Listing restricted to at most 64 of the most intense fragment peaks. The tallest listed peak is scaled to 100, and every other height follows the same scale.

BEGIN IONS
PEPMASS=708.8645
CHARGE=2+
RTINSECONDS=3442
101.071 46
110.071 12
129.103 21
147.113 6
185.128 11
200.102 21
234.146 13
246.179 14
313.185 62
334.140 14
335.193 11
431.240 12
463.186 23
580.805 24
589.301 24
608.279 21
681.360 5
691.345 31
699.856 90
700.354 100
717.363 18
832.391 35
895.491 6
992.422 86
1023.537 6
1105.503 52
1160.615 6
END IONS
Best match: QQHQTLFAQTSK, 99%
Molecular formula: C61H97N19O20 | Calculated mass: 1415.7157 Da | Precursor error: -0.9 ppm | Explained intensity: 47% | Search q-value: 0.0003 | Neutral mass: 1415.714 Da | Order not shown by the fragments: H3-Q4, T5-L6, F7-Q9
What each peak is: 700.35 [prec-NH3²⁺], 699.86 [prec-H2O²⁺], 101.07 [a1], 580.81 [y10²⁺], 129.10 [y1-H2O], 200.10 [internal-AQ], 234.15 [y2], 110.07 [imm H], 335.19 [y3], 147.11 [y1], 895.49 [y8], 1160.62 [y10], 681.36 [y6]
Likely co-fragmented peptide: IAQLC[Carbamidomethyl]DQSAGQAR [z=2] - 185.13 [b2], 313.19 [b3], 431.24 [y4], 717.36 [y7], 832.39 [y8], 992.42 [y9], 1105.50 [y10]

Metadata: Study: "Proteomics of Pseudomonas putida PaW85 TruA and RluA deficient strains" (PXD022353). In terms of species, the sample is from Pseudomonas putida KT2440. Proteins were digested with trypsin. Spectra from LTQ Orbitrap XL.